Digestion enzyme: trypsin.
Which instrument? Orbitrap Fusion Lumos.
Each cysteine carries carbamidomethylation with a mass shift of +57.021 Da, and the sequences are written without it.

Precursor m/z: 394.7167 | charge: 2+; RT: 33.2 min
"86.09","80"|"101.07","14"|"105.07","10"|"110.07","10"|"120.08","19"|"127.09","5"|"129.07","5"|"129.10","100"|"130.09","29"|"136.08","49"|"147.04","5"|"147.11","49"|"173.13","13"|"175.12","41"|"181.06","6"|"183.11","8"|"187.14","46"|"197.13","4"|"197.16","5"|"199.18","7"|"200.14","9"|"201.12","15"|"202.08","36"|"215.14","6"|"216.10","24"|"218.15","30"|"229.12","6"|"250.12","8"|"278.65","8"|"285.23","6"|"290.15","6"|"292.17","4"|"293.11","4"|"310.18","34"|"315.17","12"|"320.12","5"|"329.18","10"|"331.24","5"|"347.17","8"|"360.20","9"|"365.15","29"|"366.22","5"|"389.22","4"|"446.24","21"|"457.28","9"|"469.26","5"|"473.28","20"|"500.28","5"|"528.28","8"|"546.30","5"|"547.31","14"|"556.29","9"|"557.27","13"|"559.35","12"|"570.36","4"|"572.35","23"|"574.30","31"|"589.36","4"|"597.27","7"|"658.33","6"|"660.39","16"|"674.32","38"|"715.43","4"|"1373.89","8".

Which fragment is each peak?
{"y1": 175.12, "y2": 290.15, "y3": 347.17, "y4": 446.24, "y5": 574.30, "b2": 215.14, "y5-H2O": 556.29, "y5-NH3": 557.27, "y5-H2O++": 278.65, "b2-H2O": 197.13, "a2": 187.14, "imm(Q)": 101.07}

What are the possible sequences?
TLQVGDR, probability 0.95

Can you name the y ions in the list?
y1, y2, y3, y4 and y5.